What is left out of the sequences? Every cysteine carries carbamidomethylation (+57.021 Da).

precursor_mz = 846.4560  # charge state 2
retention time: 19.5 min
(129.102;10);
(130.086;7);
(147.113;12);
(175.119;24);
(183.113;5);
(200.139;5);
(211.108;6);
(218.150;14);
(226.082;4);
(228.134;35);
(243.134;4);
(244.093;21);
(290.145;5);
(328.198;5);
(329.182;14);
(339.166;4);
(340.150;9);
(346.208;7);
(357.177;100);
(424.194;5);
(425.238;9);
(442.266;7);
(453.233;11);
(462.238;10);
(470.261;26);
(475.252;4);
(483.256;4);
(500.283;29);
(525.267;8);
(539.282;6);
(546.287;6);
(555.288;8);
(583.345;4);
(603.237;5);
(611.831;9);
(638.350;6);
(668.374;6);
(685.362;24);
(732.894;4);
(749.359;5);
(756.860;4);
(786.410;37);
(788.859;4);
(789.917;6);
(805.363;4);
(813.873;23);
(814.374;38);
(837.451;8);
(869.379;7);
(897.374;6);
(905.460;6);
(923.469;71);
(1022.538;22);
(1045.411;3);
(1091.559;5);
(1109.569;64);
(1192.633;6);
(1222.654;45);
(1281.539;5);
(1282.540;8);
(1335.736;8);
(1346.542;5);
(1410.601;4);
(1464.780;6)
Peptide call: INEILSVHTGQPIDR (prob. 99%)
Modifications: none
Elemental formula: C73H122N22O24
Theoretical neutral mass: 1690.9002 Da
Precursor mass error: -1.6 ppm
Explained intensity: 75%
Measured neutral mass: 1690.897 Da
Order not shown by the fragments: G10-Q11, P12-I13
Assigned peaks: 357.177 -> b3, 923.469 -> y8, 1109.569 -> y10, 1222.654 -> y11, 786.410 -> y7, 228.134 -> b2, 500.283 -> y4, 470.261 -> b4, 685.362 -> y6, 175.119 -> y1, 1022.538 -> y9, 244.093 -> int NE, 329.182 -> a3, 453.233 -> b4-NH3, 462.238 -> y8²⁺, 340.150 -> b3-NH3, 611.831 -> y11²⁺, 837.451 -> prec-H2O²⁺, 555.288 -> y10²⁺, 1335.736 -> y12, 442.266 -> a4, 905.460 -> y8-H2O, 668.374 -> y12²⁺, 1192.633 -> b11, 789.917 -> y14²⁺, 1464.780 -> y13, 546.287 -> y10-H2O²⁺, 211.108 -> b2-NH3, 424.194 -> int HTGQ, 1091.559 -> y10-H2O, 290.145 -> y2, 200.139 -> a2, 339.166 -> b3-H2O, 483.256 -> y4-NH3, 243.134 -> int EI, 732.894 -> y13²⁺, 583.345 -> b5, 226.082 -> int NE-H2O

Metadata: The sample: organism: SEM1b microbial consortium (Ruminiclostridium thermocellum, Coprothermobacter proteolyticus, Methanothermobacter thermautotrophicus and others); material: cells from culture; medium: spruce cellulose medium; time: 13 h. Protease used: trypsin. The spectra come from Q Exactive, and fragmentation was by HCD.